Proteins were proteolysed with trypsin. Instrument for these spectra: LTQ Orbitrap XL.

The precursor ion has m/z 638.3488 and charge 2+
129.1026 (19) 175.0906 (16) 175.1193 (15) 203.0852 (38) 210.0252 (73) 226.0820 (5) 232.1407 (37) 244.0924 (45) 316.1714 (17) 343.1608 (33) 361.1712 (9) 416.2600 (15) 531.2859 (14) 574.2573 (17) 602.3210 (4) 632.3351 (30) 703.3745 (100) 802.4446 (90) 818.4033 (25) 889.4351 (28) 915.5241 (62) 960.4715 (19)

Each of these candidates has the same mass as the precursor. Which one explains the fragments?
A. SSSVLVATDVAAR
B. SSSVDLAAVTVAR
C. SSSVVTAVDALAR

SSSVLVATDVAAR, option A.

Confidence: 0.99
Fragment matches: y1 at 175.12 | b3-H2O at 244.09 | b4-H2O at 343.16 | b4 at 361.17 | y4 at 416.26 | y5 at 531.29 | y6 at 632.34 | y7 at 703.37 | y8 at 802.44 | y9 at 915.52